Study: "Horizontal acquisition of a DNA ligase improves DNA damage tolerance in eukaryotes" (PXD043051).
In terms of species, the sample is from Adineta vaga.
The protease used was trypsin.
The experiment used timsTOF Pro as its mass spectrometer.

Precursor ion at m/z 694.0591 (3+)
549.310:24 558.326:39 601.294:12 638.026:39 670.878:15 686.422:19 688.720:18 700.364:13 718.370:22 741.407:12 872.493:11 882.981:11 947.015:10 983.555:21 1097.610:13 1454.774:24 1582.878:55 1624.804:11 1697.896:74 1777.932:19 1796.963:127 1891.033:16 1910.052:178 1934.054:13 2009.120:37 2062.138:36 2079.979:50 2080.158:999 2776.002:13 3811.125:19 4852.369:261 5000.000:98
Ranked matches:
  AVLVDKDNKPQWKPNSLK (confidence 99%)
Modified residues: none
Molecular formula: C94H154N26O27
Error: +3.7 ppm
Bond coverage: 12 of 17
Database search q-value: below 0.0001
Measured neutral mass: 2079.155 Da
Order taken from the database: N8-K9, P10-Q11, P14-L17
Assigned peaks:
mz,ion
558.326,y5
686.422,y6 +K
872.493,y7 +W
1097.610,y9 +PQ
549.310,y9^2+
1454.774,y12 +DNK
1582.878,y13 +K
1697.896,y14 +D
1796.963,y15 +V
1910.052,y16 +L
2009.120,y17 +V
741.407,b7
983.555,b9 +NK
1934.054,b17
947.015,y16-NH3^2+
2080.158,p